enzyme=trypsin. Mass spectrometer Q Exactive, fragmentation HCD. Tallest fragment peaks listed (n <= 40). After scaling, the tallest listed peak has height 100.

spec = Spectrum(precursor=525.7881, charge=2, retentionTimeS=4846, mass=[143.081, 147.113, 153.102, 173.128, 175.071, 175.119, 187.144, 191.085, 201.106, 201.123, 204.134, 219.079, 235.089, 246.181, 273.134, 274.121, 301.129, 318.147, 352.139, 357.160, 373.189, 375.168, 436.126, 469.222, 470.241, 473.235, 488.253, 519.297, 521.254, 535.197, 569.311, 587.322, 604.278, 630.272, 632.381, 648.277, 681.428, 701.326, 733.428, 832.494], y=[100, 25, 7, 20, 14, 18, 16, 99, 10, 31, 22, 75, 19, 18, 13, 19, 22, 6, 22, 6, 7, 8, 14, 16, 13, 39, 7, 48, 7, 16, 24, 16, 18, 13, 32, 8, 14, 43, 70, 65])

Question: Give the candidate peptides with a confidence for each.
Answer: SMVTLGCLVK
Confidence: 0.99
Not ruled out: nothing close

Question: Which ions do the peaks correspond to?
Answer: y1 at 147.113; int VT-28 at 173.128; a2 at 191.085; int VT at 201.123; b2 at 219.079; y2 at 246.181; int LGC at 274.121; b3 at 318.147; int GCLV at 373.189; int TLGC at 375.168; y5 at 519.297; y6 at 632.381; y7 at 733.428; y8 at 832.494

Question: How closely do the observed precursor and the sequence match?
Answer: The error is +0.3 ppm relative to the theoretical m/z of 525.7879.

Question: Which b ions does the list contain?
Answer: b2 and b3.

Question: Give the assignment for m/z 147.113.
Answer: m/z 147.113 is labelled y1, which refers to the last residue (K), charge 1+.